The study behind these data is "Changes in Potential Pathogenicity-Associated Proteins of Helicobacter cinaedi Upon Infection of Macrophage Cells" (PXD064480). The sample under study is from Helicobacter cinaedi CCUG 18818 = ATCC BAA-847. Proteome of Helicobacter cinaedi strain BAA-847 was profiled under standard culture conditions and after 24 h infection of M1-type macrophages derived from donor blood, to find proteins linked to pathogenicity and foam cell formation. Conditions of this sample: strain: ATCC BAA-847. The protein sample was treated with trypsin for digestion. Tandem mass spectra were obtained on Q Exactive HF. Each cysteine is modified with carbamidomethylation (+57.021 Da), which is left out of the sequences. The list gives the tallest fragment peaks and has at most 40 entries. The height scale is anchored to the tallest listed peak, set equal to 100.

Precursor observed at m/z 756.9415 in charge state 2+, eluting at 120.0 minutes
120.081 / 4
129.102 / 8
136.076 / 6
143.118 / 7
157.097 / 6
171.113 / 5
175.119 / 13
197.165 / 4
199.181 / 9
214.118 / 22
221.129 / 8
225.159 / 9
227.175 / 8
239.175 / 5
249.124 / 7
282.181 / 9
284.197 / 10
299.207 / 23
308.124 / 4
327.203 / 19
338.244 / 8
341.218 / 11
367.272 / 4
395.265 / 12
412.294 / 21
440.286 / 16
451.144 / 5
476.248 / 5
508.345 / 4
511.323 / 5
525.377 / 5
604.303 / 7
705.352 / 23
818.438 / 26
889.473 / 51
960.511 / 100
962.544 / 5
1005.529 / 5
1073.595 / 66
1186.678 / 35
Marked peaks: 175.12 y1 | 476.25 y4 | 604.30 y5 | 705.35 y6 | 818.44 y7 | 889.47 y8 | 960.51 y9 | 1073.60 y10 | 1186.68 y11 | 157.10 b2 | 214.12 b3 | 327.20 b4 | 440.29 b5 | 129.10 a2 | 299.21 a4 | 412.29 a5 | 143.12 GL-CO internal | 171.11 GL internal | 199.18 LL-CO internal | 227.18 LL internal | 284.20 GLL internal
First choice: GVGLLIAALTQTAER [0.99]
Precursor mass error: +0.9 ppm
Explained intensity: 80%
Protein's organism: Helicobacter cinaedi
Measured neutral mass: 1511.868 Da